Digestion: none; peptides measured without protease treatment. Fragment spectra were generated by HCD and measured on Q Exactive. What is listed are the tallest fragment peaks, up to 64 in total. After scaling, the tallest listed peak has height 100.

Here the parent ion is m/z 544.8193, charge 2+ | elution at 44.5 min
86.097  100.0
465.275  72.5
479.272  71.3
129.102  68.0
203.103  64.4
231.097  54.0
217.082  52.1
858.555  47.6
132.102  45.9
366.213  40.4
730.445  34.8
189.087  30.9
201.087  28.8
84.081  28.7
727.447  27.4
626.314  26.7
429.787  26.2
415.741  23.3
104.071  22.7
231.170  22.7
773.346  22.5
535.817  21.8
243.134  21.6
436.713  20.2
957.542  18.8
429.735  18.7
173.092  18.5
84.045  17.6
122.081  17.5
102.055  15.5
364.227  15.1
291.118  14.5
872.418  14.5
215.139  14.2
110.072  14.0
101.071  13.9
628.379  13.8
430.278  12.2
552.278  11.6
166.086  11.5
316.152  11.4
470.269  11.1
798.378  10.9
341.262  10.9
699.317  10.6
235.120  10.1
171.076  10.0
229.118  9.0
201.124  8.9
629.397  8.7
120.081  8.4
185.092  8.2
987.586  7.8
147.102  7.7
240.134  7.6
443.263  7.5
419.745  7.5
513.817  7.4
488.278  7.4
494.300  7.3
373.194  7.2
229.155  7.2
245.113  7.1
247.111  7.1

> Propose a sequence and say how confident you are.
TEKTRELVL - 0.99

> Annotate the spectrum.
84.045 -> immonium E-H2O, 84.081 -> immonium K-NH3, 86.097 -> immonium L/I, 102.055 -> immonium E, 132.102 -> y1, 203.103 -> a2, 231.097 -> b2, 231.170 -> y2, 373.194 -> b6(2+), 429.735 -> b7(2+), 470.269 -> b8-H2O(2+), 479.272 -> b8(2+), 494.300 -> y8(2+), 535.817 -> p-H2O(2+), 629.397 -> y5, 730.445 -> y6, 957.542 -> b8, 987.586 -> y8

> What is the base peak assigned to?
Assignment for m/z 86.097: immonium L/I, i.e. the immonium ion of leucine or isoleucine.

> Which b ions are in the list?
b2, b6, b7 and b8.